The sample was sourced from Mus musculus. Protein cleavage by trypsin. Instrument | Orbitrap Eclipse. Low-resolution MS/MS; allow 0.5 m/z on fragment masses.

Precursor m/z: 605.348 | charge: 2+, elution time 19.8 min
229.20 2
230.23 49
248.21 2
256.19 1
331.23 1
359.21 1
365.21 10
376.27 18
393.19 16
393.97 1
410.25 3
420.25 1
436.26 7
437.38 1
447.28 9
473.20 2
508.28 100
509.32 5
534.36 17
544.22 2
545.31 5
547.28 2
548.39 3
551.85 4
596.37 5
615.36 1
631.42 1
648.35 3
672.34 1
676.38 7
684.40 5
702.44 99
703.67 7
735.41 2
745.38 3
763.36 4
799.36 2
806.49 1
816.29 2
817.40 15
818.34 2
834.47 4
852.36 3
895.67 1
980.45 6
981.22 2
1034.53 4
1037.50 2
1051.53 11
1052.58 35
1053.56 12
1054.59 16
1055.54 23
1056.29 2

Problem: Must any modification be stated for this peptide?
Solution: Yes. Reportable: a TMT 6/10/11-plex tag on the N-terminus and a TMT 6/10/11-plex tag on K7.

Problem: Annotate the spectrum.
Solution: a1 = 365.21 | y1 = 376.27 | b1 = 393.19 | y2 = 447.28 | b2 = 508.28 | b2 isotope = 509.32 | y3 = 534.36 | p-H2O++ = 596.37 | a4 = 648.35 | b4 = 676.38 | y5-H2O = 684.40 | y5 = 702.44 | b5-H2O = 745.38 | b5 = 763.36 | y6 = 817.40 | y6 isotope = 818.34 | b6 = 834.47

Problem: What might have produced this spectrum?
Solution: (+229.16)-YDPASAK(+229.16), 0.99

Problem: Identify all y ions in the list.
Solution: y1, y2, y3, y5 and y6.

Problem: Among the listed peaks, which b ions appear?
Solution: b1, b2, b4, b5 and b6.